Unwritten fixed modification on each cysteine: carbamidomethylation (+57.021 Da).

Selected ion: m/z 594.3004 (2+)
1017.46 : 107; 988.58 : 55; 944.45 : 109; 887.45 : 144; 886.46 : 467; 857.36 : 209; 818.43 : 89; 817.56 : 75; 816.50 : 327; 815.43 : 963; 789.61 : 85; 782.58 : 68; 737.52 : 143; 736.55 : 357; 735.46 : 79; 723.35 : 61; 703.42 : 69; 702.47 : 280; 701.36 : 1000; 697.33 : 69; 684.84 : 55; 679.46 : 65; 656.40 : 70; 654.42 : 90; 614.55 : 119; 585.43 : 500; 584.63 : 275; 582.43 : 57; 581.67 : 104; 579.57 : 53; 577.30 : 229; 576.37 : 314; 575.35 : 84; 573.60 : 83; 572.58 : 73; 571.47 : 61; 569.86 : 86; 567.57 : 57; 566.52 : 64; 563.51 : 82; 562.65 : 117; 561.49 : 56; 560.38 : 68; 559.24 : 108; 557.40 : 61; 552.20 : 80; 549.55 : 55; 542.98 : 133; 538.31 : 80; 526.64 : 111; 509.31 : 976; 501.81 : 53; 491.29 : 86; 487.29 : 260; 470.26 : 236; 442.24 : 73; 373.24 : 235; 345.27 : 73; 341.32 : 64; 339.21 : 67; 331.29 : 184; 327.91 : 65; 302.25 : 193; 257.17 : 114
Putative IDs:
  GLMANPICSPK | 0.99
Elemental formula: C50H86N14O15S2
Calculated mass: 1186.5839 Da
Precursor mass error: +2.0 ppm
Backbone bonds with an ion: 7 of 10
Neutral mass: 1186.586 Da
Explained peaks:
* 302.25 = b3
* 331.29 = y3
* 345.27 = a4
* 373.24 = b4
* 470.26 = b5-NH3
* 487.29 = b5
* 491.29 = y4
* 509.31 = y9^2
* 585.43 = precursor-H2O^2
* 679.46 = b7-H2O
* 697.33 = b7
* 701.36 = y6
* 702.47 = y6 M+1
* 815.43 = y7
* 816.50 = y7 M+1
* 857.36 = b8
* 886.46 = y8
* 887.45 = y8 M+1
* 944.45 = b9
* 1017.46 = y9

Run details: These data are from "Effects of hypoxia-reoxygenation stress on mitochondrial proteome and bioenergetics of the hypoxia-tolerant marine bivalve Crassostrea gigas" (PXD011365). The sample was sourced from Magallana gigas. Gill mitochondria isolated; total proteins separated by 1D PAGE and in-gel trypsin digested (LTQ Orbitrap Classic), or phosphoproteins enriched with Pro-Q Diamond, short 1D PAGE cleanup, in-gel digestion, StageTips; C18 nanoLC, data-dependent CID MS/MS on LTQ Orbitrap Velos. Conditions of this sample: material: gill mitochondria; extract: phosphoprotein-enriched mitochondrial proteins. The peptides result from digestion with trypsin. The experiment used CID for fragmentation. Fragment m/z values are accurate only to about 0.5.